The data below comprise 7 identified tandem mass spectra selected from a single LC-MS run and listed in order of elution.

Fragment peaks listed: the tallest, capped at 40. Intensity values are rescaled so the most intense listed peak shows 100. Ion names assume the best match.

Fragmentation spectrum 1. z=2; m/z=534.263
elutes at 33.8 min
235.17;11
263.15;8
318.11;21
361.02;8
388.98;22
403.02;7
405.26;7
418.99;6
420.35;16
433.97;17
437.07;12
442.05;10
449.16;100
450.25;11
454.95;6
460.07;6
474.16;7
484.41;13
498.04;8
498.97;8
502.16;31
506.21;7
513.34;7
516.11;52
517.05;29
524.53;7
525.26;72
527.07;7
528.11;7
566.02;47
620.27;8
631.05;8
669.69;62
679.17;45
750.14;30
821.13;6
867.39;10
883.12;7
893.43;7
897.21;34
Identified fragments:
- y3 +M[Oxidation]DR, 437.07
- y4 +E, 566.02
- y5 +L, 679.17
- y6 +A, 750.14
- y7 +F, 897.21
- y7²⁺, 449.16
- b3 +AVF, 318.11
- b4 +A, 388.98
- b5 +L, 502.16
- b6 +E, 631.05
- y3-H2O, 418.99
- a4, 361.02
- a5, 474.16
- prec-H2O²⁺, 525.26
Possible peptides:
* AVFALEM[Oxidation]DR, 0.99
PTMs: oxidation on M7
Matched intensity: 56%

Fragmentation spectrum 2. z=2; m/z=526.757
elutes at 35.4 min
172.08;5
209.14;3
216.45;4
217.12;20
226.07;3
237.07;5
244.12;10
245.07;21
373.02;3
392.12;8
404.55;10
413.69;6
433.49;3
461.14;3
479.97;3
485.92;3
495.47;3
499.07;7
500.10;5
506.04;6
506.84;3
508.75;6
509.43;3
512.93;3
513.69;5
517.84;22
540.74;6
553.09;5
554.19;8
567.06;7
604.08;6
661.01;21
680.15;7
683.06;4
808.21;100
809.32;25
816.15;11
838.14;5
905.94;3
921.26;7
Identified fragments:
- y6, 604.08
- y7 +G, 661.01
- y8 +F, 808.21
- y8²⁺, 404.55
- y9 +L, 921.26
- y9²⁺, 461.14
- b2 +ML, 245.07
- b3 +F, 392.12
- b5 +GG, 506.04
- a2, 217.12
- prec-H2O²⁺, 517.84
- y8 isotope, 809.32
Possible peptides:
* MLFGGEDGVK, 0.99
PTMs: none
Matched intensity: 64%

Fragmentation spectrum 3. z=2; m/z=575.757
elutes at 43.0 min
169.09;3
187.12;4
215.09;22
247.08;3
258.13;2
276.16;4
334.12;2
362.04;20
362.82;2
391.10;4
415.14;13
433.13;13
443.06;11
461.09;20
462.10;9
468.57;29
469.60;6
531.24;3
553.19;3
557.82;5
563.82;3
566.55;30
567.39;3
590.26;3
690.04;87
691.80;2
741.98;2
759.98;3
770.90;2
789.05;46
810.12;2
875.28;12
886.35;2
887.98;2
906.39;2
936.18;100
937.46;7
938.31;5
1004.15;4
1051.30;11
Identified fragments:
- y2 +EK, 276.16
- y3 +D, 391.10
- y5 +C[Nethylmaleimide]A, 690.04
- y6 +V, 789.05
- y7 +F, 936.18
- y7²⁺, 468.57
- y8 +D, 1051.30
- b2 +VD, 215.09
- b3 +F, 362.04
- b4 +V, 461.09
- b7 +C[Nethylmaleimide]AD, 875.28
- b8 +E, 1004.15
- y2-H2O, 258.13
- b4-H2O, 443.06
- a2, 187.12
- a3, 334.12
- a4, 433.13
- prec-H2O²⁺, 566.55
Possible peptides:
* VDFVC[Nethylmaleimide]ADEK, 0.99
PTMs: N-ethylmaleimide on C5
Matched intensity: 83%

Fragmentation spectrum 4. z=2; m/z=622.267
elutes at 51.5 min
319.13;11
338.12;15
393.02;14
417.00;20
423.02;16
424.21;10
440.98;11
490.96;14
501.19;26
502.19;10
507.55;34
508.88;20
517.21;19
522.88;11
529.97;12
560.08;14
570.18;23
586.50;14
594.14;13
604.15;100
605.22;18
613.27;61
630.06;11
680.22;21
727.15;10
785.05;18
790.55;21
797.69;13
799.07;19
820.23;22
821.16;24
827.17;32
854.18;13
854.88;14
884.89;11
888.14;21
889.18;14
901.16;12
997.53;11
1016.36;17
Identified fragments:
- y4, 517.21
- y5 +Y, 680.22
- y6 +F, 827.17
- b3 +C[Nethylmaleimide]GM, 417.00
- b5 +FY, 727.15
- prec-H2O²⁺, 613.27
Possible peptides:
* C[Nethylmaleimide]GMFYVNER, 0.90
PTMs: N-ethylmaleimide on C1
Matched intensity: 21%

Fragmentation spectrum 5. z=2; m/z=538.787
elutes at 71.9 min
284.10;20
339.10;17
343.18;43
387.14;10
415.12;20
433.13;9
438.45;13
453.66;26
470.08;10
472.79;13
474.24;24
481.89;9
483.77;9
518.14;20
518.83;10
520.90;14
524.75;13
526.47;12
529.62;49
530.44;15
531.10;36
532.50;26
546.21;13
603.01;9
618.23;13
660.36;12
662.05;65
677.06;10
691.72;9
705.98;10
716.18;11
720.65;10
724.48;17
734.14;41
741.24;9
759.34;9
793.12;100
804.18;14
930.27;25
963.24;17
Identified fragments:
- y3 +PVK, 343.18
- y4 +M, 474.24
- y5 +G, 531.10
- y6 +M, 662.05
- y7 +M, 793.12
- y8²⁺ +I, 453.66
- y9 +G, 963.24
- b3 +LGI, 284.10
- b4 +M, 415.12
- b5 +M, 546.21
- b6 +G, 603.01
- b7 +M, 734.14
- b9 +PV, 930.27
- b7-H2O, 716.18
- a4, 387.14
- prec-H2O²⁺, 529.62
Possible peptides:
* LGIMMGMPVK, 0.99
PTMs: none
Matched intensity: 63%

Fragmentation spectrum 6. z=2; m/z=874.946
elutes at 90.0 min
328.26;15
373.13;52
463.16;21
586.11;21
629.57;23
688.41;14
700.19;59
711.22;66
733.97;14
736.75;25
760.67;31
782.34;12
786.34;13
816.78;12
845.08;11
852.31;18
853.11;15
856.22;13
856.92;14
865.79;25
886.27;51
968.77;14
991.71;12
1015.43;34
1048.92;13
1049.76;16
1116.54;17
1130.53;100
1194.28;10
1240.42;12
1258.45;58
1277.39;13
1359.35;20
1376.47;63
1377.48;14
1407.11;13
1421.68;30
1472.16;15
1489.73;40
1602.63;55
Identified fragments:
- y3 +IIK, 373.13
- y5 +NV, 586.11
- y6 +N, 700.19
- y7 +W, 886.27
- y8 +E, 1015.43
- y9 +D, 1130.53
- y10 +Q, 1258.45
- y10²⁺, 629.57
- y11 +Y, 1421.68
- y11²⁺, 711.22
- y12²⁺ +V, 760.67
- b3 +LDV, 328.26
- b6 +YQD, 733.97
- b10, 1277.39
- b11 +V, 1376.47
- b12 +I, 1489.73
- b13 +I, 1602.63
- y10-H2O, 1240.42
- b7-H2O, 845.08
- b11-NH3, 1359.35
- a4, 463.16
- prec-H2O²⁺, 865.79
- b11 isotope, 1377.48
Possible peptides:
* LDVYQDEWNNVIIK, 0.99
PTMs: none
Matched intensity: 77%

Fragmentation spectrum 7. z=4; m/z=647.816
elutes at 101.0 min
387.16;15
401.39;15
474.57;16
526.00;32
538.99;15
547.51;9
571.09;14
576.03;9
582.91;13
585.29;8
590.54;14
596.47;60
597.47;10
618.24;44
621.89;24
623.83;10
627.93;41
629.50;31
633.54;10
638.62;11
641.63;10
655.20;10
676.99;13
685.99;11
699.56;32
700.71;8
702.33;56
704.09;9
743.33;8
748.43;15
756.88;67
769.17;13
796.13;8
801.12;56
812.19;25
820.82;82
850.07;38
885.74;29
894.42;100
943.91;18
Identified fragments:
- y9²⁺, 582.91
- y10²⁺ +A, 618.24
- y11²⁺ +Y, 699.56
- y12²⁺ +N, 756.88
- y13²⁺ +Q, 820.82
- y14²⁺ +F, 894.42
- y15²⁺ +V, 943.91
- b3 +DRD, 387.16
- b5 +IA, 571.09
- b6 +M, 702.33
- b7 +V, 801.12
- b7²⁺, 401.39
- b8²⁺ +F, 474.57
- b9²⁺ +Q, 538.99
- b13²⁺, 769.17
Possible peptides:
* DRDIAMVFQNYALYPHMNVYK, 0.99
PTMs: none
Matched intensity: 55%

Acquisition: Proteolysis: trypsin. Instrument: Orbitrap Fusion Lumos, CID. Fragments were measured at unit resolution, so match them within 0.5 m/z.